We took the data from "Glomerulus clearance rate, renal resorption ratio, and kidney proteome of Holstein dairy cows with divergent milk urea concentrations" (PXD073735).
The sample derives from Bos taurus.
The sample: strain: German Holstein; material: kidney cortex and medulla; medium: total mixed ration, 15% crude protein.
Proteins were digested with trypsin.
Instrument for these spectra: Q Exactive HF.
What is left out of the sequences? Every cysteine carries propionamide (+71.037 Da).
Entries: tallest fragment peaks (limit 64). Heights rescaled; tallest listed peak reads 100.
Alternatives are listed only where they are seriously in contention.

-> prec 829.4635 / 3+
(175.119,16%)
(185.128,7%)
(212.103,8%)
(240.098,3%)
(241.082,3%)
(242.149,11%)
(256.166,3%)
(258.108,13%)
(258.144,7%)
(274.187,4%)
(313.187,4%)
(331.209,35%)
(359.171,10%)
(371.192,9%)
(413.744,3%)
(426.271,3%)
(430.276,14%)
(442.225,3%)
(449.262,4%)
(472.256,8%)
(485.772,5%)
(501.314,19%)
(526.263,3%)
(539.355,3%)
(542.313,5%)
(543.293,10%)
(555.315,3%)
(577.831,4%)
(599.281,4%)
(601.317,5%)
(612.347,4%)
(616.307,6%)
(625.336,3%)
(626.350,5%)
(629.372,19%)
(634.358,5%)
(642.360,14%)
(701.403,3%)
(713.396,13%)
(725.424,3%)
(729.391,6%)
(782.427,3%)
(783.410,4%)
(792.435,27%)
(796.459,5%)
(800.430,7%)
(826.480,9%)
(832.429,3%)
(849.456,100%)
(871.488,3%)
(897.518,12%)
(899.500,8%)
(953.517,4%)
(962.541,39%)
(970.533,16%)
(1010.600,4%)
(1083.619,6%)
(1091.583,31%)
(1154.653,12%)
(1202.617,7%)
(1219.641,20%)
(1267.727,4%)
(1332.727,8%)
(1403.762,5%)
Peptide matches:
- SGLPNFLAVALALQELGYQAVGVR (confident)
Mods: none | Chemical formula: C114H184N30O32 | Explained intensity: 83% | Precursor neutral mass: 2485.369 Da | Order not shown by the fragments: S1-L3, P4-F6
Fragment assignments:
(175.119,16%) "y(1)"
(185.128,7%) "int LA"
(212.103,8%) "int PN"
(240.098,3%) "int QE-H2O"
(241.082,3%) "unassigned"
(242.149,11%) "int LQ"
(256.166,3%) "int ALA"
(258.108,13%) "int QE"
(258.144,7%) "b(3)"
(274.187,4%) "y(2)"
(313.187,4%) "int ALQ"
(331.209,35%) "y(3)"
(359.171,10%) "int PNF"
(371.192,9%) "int LQE"
(413.744,3%) "unassigned"
(426.271,3%) "int LALQ"
(430.276,14%) "y(4)"
(442.225,3%) "unassigned"
(449.262,4%) "unassigned"
(472.256,8%) "int LPNF"
(485.772,5%) "unassigned"
(501.314,19%) "y(5)"
(526.263,3%) "unassigned"
(539.355,3%) "unassigned"
(542.313,5%) "unassigned"
(543.293,10%) "int PNFLA"
(555.315,3%) "unassigned"
(577.831,4%) "unassigned"
(599.281,4%) "b(6)-NH3"
(601.317,5%) "y(11)-H2O^2"
(612.347,4%) "y(6)-NH3"
(616.307,6%) "b(6)"
(625.336,3%) "unassigned"
(626.350,5%) "unassigned"
(629.372,19%) "y(6)"
(634.358,5%) "unassigned"
(642.360,14%) "int PNFLAV"
(701.403,3%) "unassigned"
(713.396,13%) "unassigned"
(725.424,3%) "unassigned"
(729.391,6%) "b(7)"
(782.427,3%) "unassigned"
(783.410,4%) "b(8)-NH3"
(792.435,27%) "y(7)"
(796.459,5%) "unassigned"
(800.430,7%) "b(8)"
(826.480,9%) "unassigned"
(832.429,3%) "y(8)-NH3"
(849.456,100%) "y(8)"
(871.488,3%) "unassigned"
(897.518,12%) "unassigned"
(899.500,8%) "b(9)"
(953.517,4%) "unassigned"
(962.541,39%) "y(9)"
(970.533,16%) "b(10)"
(1010.600,4%) "unassigned"
(1083.619,6%) "b(11)"
(1091.583,31%) "y(10)"
(1154.653,12%) "b(12)"
(1202.617,7%) "y(11)-NH3"
(1219.641,20%) "y(11)"
(1267.727,4%) "unassigned"
(1332.727,8%) "y(12)"
(1403.762,5%) "y(13)"